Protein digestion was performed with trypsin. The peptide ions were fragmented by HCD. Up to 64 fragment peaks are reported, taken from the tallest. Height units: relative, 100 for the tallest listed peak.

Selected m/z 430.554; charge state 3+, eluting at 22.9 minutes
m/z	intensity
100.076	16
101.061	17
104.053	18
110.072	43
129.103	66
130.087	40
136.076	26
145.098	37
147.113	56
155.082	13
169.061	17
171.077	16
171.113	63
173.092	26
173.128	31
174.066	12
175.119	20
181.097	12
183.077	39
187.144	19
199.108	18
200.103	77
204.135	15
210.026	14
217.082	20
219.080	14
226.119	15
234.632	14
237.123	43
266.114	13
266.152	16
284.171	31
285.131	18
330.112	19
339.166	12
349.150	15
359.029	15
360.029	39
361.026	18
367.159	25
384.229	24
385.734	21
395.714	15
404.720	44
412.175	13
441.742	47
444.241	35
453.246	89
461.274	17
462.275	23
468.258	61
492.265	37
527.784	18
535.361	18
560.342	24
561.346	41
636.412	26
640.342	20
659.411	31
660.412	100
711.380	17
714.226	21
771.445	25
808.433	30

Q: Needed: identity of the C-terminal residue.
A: Lysine, symbol K.

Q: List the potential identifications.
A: EGPTPPAATPSHK
How sure: high

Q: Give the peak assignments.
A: 110.072 (immonium H), 129.103 (y1-H2O), 130.087 (y1-NH3), 147.113 (y1), 169.061 (b2-H2O), 226.119 (y4-NH3(2+)), 234.632 (y4(2+)), 266.114 (b3-H2O), 266.152 (internal PPA), 284.171 (y2), 367.159 (b4-H2O), 395.714 (y8-H2O(2+)), 404.720 (y8(2+)), 444.241 (y9-H2O(2+)), 453.246 (y9(2+)), 468.258 (y4), 640.342 (y6), 711.380 (y7), 808.433 (y8)

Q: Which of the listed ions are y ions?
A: y1, y2, y4, y6, y7, y8 and y9.